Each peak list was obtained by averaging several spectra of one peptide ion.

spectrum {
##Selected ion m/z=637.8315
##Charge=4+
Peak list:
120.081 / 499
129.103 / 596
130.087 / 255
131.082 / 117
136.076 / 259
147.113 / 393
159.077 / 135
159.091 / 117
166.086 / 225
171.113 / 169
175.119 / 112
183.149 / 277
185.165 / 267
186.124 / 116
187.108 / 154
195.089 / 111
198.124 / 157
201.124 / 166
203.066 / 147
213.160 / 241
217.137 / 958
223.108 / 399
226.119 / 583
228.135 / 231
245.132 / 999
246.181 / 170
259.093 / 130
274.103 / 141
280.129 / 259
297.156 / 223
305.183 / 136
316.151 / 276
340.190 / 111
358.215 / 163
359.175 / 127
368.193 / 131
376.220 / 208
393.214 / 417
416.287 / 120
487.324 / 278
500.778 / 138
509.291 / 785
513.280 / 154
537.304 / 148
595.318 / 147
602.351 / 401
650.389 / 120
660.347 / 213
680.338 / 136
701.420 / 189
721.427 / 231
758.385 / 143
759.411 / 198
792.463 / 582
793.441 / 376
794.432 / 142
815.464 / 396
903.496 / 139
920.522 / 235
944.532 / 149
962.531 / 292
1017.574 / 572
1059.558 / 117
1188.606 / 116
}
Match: TGDVIHGLPLEEVEDGKVFHAGTK (confidence 99%)
Modified residues: none
Elemental formula: C113H178N30O37
Explained intensity: 23%
Residues whose order the peaks leave open: T1-G2, V4-G7, L8-V13, G16-K17, G22-T23
Peak annotations: y1 (147.113); y3 (305.183); y4 (376.220); y5 (513.280); y6 (660.347); y7 (759.411); y9 (944.532); y10 (1059.558); y11 (1188.606); b2 (159.077); b3 (274.103); b7 (680.338); y1-H2O (129.103); y1-NH3 (130.087); y4-H2O (358.215); a2 (131.082); int. PLE (340.190); imm. F (120.081)

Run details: Derived from Escherichia coli. Tandem mass spectra were obtained by HCD.